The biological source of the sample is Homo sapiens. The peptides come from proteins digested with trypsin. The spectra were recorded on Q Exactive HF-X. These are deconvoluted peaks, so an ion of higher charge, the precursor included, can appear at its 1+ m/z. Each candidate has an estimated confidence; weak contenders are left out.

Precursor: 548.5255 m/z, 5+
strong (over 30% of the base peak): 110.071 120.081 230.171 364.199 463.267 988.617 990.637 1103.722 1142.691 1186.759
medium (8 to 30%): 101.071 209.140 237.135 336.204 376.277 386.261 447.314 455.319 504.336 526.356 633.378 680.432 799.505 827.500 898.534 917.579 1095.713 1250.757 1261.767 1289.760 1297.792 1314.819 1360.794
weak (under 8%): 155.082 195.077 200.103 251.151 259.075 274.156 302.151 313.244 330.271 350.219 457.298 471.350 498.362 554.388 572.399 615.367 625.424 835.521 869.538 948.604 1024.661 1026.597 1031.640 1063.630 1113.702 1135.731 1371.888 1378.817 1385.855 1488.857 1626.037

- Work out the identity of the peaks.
  y1 376.277 | y2 447.314 | y3 504.336 | y4 633.378 | y5 990.637 | y6 1103.722 | y7 1250.757 | y8 1378.817 | b3 364.199 | b4 463.267 | b6 917.579 | b7 988.617 | b9 1142.691 | b10 1289.760 | b11 1360.794 | b12 1488.857 | y4-18 615.367 | y7-64 1186.759 | y8-64 1314.819 | y9-64 1385.855 | a3 336.204 | a10 1261.767 | internal PG 155.082 | internal AQ 200.103 | internal HV-28 209.140 | internal HV 237.135 | internal LH 251.151 | internal PGF 302.151 | internal LHV 350.219 | internal PK(+229.16) 455.319 | internal LK(+229.16) 471.350 | internal PK(+229.16)A 526.356 | internal VPK(+229.16) 554.388 | internal VPK(+229.16)A 625.424 | internal PK(+229.16)APG 680.432 | internal PK(+229.16)APGF 827.500 | immonium Q 101.071 | immonium H 110.071 | immonium F 120.081 | intact tag 230.171

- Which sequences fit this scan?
  (+42.01)-ALHVPK(+229.16)APGFAQM(+15.99)LK(+229.16)EGAK(+229.16) (99%)

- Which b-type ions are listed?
  b3, b4, b6, b7, b9, b10, b11 and b12.